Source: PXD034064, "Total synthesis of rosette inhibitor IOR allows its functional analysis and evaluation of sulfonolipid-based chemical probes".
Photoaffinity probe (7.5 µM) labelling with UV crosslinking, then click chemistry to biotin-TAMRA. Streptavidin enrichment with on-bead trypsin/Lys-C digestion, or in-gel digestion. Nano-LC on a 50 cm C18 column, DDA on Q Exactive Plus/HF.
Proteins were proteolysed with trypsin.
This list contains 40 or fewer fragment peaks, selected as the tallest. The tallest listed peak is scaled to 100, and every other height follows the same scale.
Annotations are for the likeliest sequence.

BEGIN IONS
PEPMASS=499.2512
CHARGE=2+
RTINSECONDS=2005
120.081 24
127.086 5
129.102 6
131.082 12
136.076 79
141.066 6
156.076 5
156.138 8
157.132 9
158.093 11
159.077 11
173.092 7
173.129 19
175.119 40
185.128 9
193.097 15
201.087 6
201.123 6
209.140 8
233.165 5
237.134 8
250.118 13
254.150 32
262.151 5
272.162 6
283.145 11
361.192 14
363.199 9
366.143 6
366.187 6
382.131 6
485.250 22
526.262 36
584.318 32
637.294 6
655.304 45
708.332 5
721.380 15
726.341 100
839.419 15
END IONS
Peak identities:
175.119,y1
262.151,y2
363.199,y3
526.262,y4
655.304,y5
726.341,y6
839.419,y7
159.077,b2
272.162,b3
158.093,y1-NH3
637.294,y5-H2O
708.332,y6-H2O
141.066,b2-H2O
254.150,b3-H2O
131.082,a2
157.132,IA-CO internal
173.092,AE-CO internal
173.129,SI-CO internal
185.128,IA internal
201.087,AE internal
201.123,SI internal
136.076,immonium Y
Sequence: ASIAEYTSR
Confidence: almost certain
Formula: C42H68N12O16
Cleavages seen: 7 of 8
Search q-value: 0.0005
From protein: FACT complex subunit SSRP1 (PTSG_04053, F2U7M9)
Location: 195-203
Taxon: Salpingoeca rosetta
Measured neutral mass: 996.488 Da